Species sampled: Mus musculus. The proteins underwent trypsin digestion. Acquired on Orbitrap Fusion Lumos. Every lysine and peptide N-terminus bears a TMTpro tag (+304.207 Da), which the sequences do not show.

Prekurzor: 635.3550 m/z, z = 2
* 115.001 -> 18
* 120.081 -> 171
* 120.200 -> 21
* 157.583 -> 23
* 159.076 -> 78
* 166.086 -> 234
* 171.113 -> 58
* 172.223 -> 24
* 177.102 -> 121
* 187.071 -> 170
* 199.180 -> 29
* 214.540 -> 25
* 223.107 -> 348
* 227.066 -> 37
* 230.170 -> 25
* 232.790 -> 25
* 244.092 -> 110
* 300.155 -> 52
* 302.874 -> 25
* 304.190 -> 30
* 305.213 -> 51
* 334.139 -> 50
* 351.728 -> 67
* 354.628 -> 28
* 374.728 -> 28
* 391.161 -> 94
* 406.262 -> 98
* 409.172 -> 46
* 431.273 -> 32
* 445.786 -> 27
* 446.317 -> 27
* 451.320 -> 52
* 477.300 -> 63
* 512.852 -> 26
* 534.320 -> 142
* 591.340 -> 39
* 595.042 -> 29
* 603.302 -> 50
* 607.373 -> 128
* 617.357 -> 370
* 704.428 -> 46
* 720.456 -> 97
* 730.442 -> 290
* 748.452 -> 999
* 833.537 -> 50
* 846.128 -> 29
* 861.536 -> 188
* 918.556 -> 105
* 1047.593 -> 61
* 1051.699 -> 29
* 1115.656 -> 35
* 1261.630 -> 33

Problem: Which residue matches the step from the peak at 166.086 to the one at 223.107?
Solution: A residue mass of 57.021, that of glycine (G), matches the observed gap of 57.021.

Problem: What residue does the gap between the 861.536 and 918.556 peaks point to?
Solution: Gap of 57.020 observed, consistent with residue mass 57.021 for glycine (G).

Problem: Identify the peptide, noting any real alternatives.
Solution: TAGTLLGEGF
Confidence: 99%
Next best: none

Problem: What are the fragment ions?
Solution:
- imm F, 120.081
- int. GT, 159.076
- y1, 166.086
- int. LG, 171.113
- int. GE, 187.071
- y2, 223.107
- int. GEG, 244.092
- int. LGE, 300.155
- intact tag, 305.213
- y3-H2O, 334.139
- y4-H2O, 391.161
- b1, 406.262
- y4, 409.172
- b2, 477.300
- b3, 534.320
- b4-H2O, 617.357
- a5, 720.456
- b5-H2O, 730.442
- b5, 748.452
- a6, 833.537
- b6, 861.536
- b7, 918.556
- b8, 1047.593